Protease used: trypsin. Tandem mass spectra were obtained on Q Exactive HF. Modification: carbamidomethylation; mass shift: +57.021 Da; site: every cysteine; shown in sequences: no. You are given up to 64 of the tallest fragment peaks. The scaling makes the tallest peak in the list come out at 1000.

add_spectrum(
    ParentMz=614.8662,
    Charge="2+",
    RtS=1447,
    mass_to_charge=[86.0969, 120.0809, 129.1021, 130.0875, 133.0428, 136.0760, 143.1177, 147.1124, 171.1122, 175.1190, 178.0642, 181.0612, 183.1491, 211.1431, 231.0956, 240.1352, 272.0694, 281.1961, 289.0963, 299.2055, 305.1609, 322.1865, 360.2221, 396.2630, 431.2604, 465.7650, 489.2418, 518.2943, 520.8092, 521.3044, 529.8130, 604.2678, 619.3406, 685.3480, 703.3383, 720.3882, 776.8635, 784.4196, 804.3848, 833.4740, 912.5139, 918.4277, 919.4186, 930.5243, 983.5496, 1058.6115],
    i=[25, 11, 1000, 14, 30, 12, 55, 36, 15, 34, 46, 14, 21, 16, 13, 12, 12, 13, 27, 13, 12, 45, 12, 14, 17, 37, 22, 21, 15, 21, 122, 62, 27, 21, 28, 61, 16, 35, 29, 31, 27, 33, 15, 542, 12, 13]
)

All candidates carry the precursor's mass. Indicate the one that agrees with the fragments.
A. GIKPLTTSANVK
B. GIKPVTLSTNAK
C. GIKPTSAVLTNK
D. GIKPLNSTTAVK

A, peptide GIKPLTTSANVK. Compare the matched b and y ions: 15 for A, 9 for B, 9 for C and 12 for D.

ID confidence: high, 99%
Fragment assignments:
86.10  imm(L/I)
129.10  y1-H2O
130.09  y1-NH3
143.12  a2
147.11  y1
171.11  b2
183.15  internal-PL-CO
211.14  internal-PL
281.20  b3-H2O
299.21  b3
360.22  y3
396.26  b4
431.26  y4
465.77  y9²⁺
518.29  y5
520.81  y10-H2O²⁺
521.30  y10-NH3²⁺
529.81  y10²⁺
619.34  y6
720.39  y7
833.47  y8
912.51  y9-H2O
930.52  y9
983.55  b10
1058.61  y10